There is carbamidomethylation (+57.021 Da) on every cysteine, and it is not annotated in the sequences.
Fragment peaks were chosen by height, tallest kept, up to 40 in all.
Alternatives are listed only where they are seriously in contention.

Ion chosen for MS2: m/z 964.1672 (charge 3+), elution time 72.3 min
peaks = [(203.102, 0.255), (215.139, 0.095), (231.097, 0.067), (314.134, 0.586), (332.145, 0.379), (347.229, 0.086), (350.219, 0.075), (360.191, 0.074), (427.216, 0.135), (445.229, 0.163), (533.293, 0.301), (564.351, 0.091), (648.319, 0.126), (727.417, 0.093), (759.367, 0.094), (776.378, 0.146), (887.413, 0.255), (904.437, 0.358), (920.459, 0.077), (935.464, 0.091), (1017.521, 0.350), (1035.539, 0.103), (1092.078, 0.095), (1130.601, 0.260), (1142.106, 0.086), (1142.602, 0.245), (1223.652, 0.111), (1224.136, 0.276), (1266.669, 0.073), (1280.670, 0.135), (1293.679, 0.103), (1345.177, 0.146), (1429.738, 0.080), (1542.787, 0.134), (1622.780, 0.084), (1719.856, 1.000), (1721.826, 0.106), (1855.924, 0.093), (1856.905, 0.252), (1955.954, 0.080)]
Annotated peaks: y3 +TVK = 347.23, y5 +GE = 533.29, y6 +D = 648.32, y7 +Q = 776.38, y8 +Q = 904.44, y9 +I = 1017.52, y10 +L = 1130.60, y11 +Y = 1293.68, y15 = 1719.86, y16 +H = 1856.91, y20++ = 1142.11, b2 +TT = 203.10, b3 +E = 332.15, b4 +L = 445.23, y8-NH3 = 887.41, b3-H2O = 314.13, b4-H2O = 427.22, int. TL = 215.14, int. TE = 231.10, int. IVH = 350.22
Top candidate: TTELYTLIVHPNNTYLIQQDGETVK [0.99]
PTMs: none
Intensity explained: 69%
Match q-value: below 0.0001
From protein: Calcium-binding protein cnx1 (SMACR_04852, A0A8S8ZU24)
Location: 222-246

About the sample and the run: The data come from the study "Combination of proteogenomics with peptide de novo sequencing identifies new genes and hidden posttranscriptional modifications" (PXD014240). The sample material stems from Sordaria macrospora. Sample conditions: strain: R19027 (wild type); genotype: wild type; genome: PRJNA391581; material: mycelium; time: 7 days; medium: BMM liquid medium; method: trypsin digestion, pH 8. The sample was digested using trypsin.